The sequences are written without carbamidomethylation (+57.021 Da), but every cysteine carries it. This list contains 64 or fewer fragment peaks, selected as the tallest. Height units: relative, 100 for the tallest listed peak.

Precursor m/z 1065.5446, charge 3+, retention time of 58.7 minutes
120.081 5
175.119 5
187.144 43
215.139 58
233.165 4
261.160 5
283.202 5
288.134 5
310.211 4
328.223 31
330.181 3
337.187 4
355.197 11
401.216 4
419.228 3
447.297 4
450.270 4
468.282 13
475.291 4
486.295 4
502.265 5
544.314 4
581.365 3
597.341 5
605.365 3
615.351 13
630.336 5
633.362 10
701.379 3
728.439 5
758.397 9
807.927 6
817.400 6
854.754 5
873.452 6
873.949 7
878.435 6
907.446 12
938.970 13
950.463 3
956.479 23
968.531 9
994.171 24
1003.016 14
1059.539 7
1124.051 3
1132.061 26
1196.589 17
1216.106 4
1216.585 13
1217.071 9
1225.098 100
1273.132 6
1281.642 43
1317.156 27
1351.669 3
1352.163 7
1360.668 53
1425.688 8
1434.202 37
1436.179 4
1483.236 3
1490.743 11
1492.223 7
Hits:
1. TLLFSALGEEEKMMVNNYRPLQPLMNR (almost certain, 99%)
Molecular formula: C140H228N38O41S3
Monoisotopic mass: 3193.6086 Da
Bonds covered: 17 of 26
Taxon: Homo sapiens
Peak assignments: 1225.10 -> y20^2+ | 215.14 -> b2 | 1360.67 -> y23^2+ | 187.14 -> a2 | 1281.64 -> y21^2+ | 1434.20 -> y24^2+ | 328.22 -> b3 | 1317.16 -> y22^2+ | 1132.06 -> y18^2+ | 994.17 -> y25^3+ | 1196.59 -> y19^2+ | 1003.02 -> y16^2+ | 938.97 -> y15^2+ | 615.35 -> b6-H2O | 1216.59 -> y20-NH3^2+ | 1490.74 -> y25^2+ | 633.36 -> b6 | 758.40 -> y6 | 968.53 -> y8 | 1425.69 -> y24-NH3^2+ | 1059.54 -> prec-H2O^3+ | 1352.16 -> y23-NH3^2+ | 873.95 -> y14^2+ 13C | 873.45 -> y14^2+ | 1273.13 -> y21-NH3^2+ | 807.93 -> y13^2+ | 630.34 -> y5 | 728.44 -> b7-H2O | 261.16 -> internal-LF | 175.12 -> y1 | 120.08 -> imm F | 233.17 -> internal-LF-CO | 544.31 -> b5-H2O | 310.21 -> b3-H2O | 447.30 -> a4 | 475.29 -> b4 | 1351.67 -> y23-H2O^2+ | 419.23 -> internal-LFSA | 701.38 -> y11^2+ | 605.37 -> a6

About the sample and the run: Organism of origin: Homo sapiens. Protein cleavage by trypsin. Fragment ions were generated by HCD.